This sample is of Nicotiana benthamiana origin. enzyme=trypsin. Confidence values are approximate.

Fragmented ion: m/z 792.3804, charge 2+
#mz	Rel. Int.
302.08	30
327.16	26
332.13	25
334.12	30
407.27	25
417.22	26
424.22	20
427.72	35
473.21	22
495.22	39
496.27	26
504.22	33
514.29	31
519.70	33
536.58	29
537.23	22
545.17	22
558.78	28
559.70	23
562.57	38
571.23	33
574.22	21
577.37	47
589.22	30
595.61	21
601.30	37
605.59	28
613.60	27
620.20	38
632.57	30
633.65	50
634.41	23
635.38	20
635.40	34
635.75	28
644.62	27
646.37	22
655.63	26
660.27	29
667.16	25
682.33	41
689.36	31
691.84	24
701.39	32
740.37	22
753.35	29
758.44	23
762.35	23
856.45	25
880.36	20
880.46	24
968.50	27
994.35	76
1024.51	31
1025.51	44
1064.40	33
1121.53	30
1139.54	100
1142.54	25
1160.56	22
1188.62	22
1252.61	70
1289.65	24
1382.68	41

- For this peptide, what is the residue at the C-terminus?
  Lysine (K).

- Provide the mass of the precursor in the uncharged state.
  1582.746 Da, found by subtracting 1.00728 from the m/z and multiplying the difference by 2.

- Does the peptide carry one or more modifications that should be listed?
  Negative.

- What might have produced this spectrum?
  1) AMELDGSDMGGLFLK (very strong, 99%)

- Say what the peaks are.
  b3 = 332.13, y3 = 407.27, y5 = 577.37, y13-H2O++ = 682.33, y8 = 880.46, y10 = 1024.51, b11 = 1064.40, y11-H2O = 1121.53, y11 = 1139.54, y12 = 1252.61

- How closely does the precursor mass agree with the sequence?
  The calculated m/z comes out at 792.3758, for an error of +5.8 ppm.

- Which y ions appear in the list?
  y3, y5, y8, y10, y11 and y12.

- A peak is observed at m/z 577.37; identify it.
  m/z 577.37 represents y5, namely the last 5 residues (GLFLK), charge 1+.